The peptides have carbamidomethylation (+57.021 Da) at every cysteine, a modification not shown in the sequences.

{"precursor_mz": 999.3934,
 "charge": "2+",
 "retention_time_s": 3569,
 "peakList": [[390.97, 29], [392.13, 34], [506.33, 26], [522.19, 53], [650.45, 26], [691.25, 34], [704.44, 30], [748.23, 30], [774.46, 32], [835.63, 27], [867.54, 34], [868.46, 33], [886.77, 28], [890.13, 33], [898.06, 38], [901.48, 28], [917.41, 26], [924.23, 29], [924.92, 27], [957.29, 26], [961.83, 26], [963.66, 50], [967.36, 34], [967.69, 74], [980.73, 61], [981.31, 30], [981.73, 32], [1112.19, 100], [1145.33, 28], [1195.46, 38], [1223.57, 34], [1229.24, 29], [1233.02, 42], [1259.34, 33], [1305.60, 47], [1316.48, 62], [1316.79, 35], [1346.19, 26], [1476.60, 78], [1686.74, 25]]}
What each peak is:
650.45 → y5
957.29 → y7
1145.33 → y9
1259.34 → y10
1316.48 → y11
1476.60 → y12
890.13 → y15²⁺
924.92 → y16-H2O²⁺
1686.74 → b15-H2O
522.19 → y4 or b5
Sequence: MSVGFCGNSTCM[Oxidation]QEVM[Oxidation]K
Posterior probability: 99%
Modified residues: oxidation on M12 and oxidation on M16
Theoretical neutral mass: 1996.7821 Da
Bonds covered: 7 of 16
Stretches of unproven order: M1-S2, V3-F5, S9-T10, C11-M12, Q13-K17

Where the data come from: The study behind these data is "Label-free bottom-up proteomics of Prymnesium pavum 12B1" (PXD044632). The biological source of the sample is Prymnesium parvum. Sample conditions: strain: 12B1; material: lyophilized cell pellet; extract: tryptic peptides (urea/SDS lysate). Digestion protease: trypsin. Tandem mass spectra were obtained on Orbitrap Fusion by means of CID fragmentation. MS2 resolution: low (0.5 m/z tolerance).